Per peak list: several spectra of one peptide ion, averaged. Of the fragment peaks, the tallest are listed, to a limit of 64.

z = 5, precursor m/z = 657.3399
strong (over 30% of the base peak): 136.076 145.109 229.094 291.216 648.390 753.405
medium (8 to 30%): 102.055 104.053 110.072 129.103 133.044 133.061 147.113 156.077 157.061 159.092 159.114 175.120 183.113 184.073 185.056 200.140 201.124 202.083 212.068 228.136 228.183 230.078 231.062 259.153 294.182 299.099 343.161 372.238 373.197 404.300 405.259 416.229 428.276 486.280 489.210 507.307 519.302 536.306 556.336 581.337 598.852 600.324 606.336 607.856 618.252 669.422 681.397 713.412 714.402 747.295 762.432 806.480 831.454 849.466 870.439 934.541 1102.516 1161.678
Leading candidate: [iTRAQ4plex]-INYINSVDDINNSSNNSINIQHIQHK[iTRAQ4plex]
Match confidence: very likely
Chemical formula: C134[13C]6H224N42[15N]2O47
Matched intensity: 39%
Bond coverage: 12 of 25
Residues the ladder does not order: I1-N2, Y3-I4, V7-N16, S17-I18, N19-I20
Interpreted peaks:
110.072 → Imm-H
136.076 → Imm-Y
145.109 → tag ion
291.216 → y1
343.161 → DIN internal
372.238 → b2
428.276 → y2
507.307 → a3
556.336 → y3
581.337 → y8++
648.390 → b4
669.422 → y4
681.397 → y10++
762.432 → b5
806.480 → y5
831.454 → b6-H2O
849.466 → b6
934.541 → y6
1161.678 → y8

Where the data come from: This sample is of Plasmodium falciparum origin. Acquired with HCD fragmentation.